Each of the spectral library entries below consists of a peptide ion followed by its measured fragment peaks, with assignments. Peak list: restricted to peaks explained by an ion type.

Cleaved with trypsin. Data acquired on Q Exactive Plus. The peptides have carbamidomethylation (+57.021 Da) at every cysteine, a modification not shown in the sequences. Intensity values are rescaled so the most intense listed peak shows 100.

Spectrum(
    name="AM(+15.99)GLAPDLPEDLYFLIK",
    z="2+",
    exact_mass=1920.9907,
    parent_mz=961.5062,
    peaks=[(205.063,4.8,"M(+15.99)G internal"),(213.087,8.2,"PD internal"),(219.080,24.8,"b2"),(242.149,5.2,"GLA internal"),(260.197,3.3,"y2"),(276.101,45.3,"b3"),(284.123,3.7,"APD internal"),(318.148,10.5,"M(+15.99)GL internal"),(325.186,1.8,"b4-CH4SO"),(326.171,4.6,"PDL internal"),(342.129,3.0,"PED internal"),(361.190,36.1,"a4"),(373.279,3.7,"y3"),(389.185,30.2,"b4"),(396.224,32.3,"b5-CH4SO"),(424.223,2.8,"LYF internal"),(432.227,35.6,"a5"),(455.214,3.5,"DLPE internal"),(460.222,25.3,"b5"),(520.350,8.0,"y4"),(618.278,2.9,"PEDLY internal"),(667.295,4.6,"PDLPED internal"),(683.411,6.2,"y5"),(721.390,3.3,"b8-CH4SO"),(731.893,7.0,"y12^2+"),(757.390,3.1,"a8"),(765.343,3.7,"PEDLYF internal"),(785.388,5.0,"b8"),(796.497,7.8,"y6"),(911.523,2.7,"y7"),(1137.619,38.7,"y9"),(1250.708,12.6,"y10"),(1365.731,5.5,"y11"),(1462.783,96.5,"y12"),(1463.785,100.0,"y12 isotope"),(1533.822,25.3,"y13"),(1534.820,26.0,"y13 isotope"),(1703.933,6.4,"y15")]
)
How sure: near certain

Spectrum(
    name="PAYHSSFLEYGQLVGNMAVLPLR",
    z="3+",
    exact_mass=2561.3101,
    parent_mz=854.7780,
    peaks=[(349.149,11.8,"YGQ internal"),(368.229,7.5,"y3-NH3"),(385.254,42.6,"y3"),(498.339,38.4,"y4"),(516.744,12.5,"b9^2+"),(597.407,21.1,"y5"),(598.271,10.0,"b10^2+"),(668.444,43.7,"y6"),(690.816,21.9,"b12^2+"),(747.354,9.8,"b13^2+"),(903.433,11.5,"b8"),(913.525,9.9,"y8"),(970.549,100.0,"y9"),(1032.477,44.0,"b9"),(1069.622,48.0,"y10"),(1182.695,24.0,"y11"),(1380.611,10.6,"b12")]
)
How sure: near certain

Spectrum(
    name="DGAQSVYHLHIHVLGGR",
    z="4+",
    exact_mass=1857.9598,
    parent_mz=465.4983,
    peaks=[(136.076,65.4,"Imm-Y"),(145.061,38.5,"a2"),(173.056,79.1,"b2"),(175.119,21.3,"y1"),(200.103,13.6,"AQ internal"),(216.098,12.0,"a3"),(223.155,14.8,"HL-CO internal"),(226.082,18.2,"b3-H2O"),(244.092,19.8,"b3"),(251.150,26.5,"HL internal"),(289.162,28.2,"y3"),(301.129,18.8,"YH internal"),(319.690,46.9,"y6^2+"),(376.230,12.6,"y7^2+"),(380.225,26.6,"y10^3+"),(402.246,73.6,"y4"),(414.214,10.2,"YHL internal"),(434.580,28.0,"y11^3+"),(444.761,25.1,"y8^2+"),(496.613,47.4,"y13^3+"),(501.310,100.0,"y5"),(569.833,45.8,"y10^2+"),(638.372,56.5,"y6"),(651.365,55.5,"y11^2+"),(700.899,12.5,"y12^2+"),(744.415,33.7,"y13^2+"),(751.457,25.7,"y7"),(888.516,34.7,"y8"),(1001.603,16.6,"y9")]
)
How sure: near certain